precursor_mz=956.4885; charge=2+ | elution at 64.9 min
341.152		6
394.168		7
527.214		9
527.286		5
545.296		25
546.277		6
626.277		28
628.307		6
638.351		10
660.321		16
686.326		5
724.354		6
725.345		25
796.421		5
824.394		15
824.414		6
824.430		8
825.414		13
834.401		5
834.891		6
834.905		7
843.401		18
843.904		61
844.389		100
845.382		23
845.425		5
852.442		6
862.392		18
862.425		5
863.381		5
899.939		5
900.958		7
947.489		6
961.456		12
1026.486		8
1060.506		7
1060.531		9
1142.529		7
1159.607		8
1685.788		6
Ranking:
1. IIPGADADVVVW(+15.99)DPEATK | 90%
Chemical formula: C86H134N20O29 | Mass error: -0.1 ppm | Share of listed intensity explained: 53% | Source protein: Dihydropyrimidinase-related protein 5 (DPYSL5, Q9BPU6) | Position in protein: 394-411 | Protein's organism: Homo sapiens | Neutral mass: 1910.962 Da | Stretches of unproven order: P3-A7, P14-K18
Fragment annotation:
341.152		6 [unassigned]
394.168		7 [unassigned]
527.214		9 [unassigned]
527.286		5 [y5-H2O]
545.296		25 [y5]
546.277		6 [unassigned]
626.277		28 [unassigned]
628.307		6 [unassigned]
638.351		10 [b7]
660.321		16 [y6]
686.326		5 [unassigned]
724.354		6 [unassigned]
725.345		25 [unassigned]
796.421		5 [unassigned]
824.394		15 [unassigned]
824.414		6 [unassigned]
824.430		8 [unassigned]
825.414		13 [unassigned]
834.401		5 [y16-H2O++]
834.891		6 [y16-NH3++]
834.905		7 [y16-H2O++ 13C]
843.401		18 [y16++]
843.904		61 [unassigned]
844.389		100 [y7-H2O]
845.382		23 [y7-NH3]
845.425		5 [unassigned]
852.442		6 [b9]
862.392		18 [y7]
862.425		5 [unassigned]
863.381		5 [unassigned]
899.939		5 [y17++]
900.958		7 [unassigned]
947.489		6 [p-H2O++]
961.456		12 [y8]
1026.486		8 [unassigned]
1060.506		7 [unassigned]
1060.531		9 [y9]
1142.529		7 [unassigned]
1159.607		8 [y10]
1685.788		6 [y16]

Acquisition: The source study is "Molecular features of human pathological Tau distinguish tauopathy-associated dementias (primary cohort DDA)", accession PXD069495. Sample source (organism): Homo sapiens. Recorded for this sample: material: cerebral cortex; clinical group: chronic traumatic encephalopathy; extract: sarkosyl-insoluble fraction. Enzyme: trypsin. Acquisition was done on timsTOF Pro.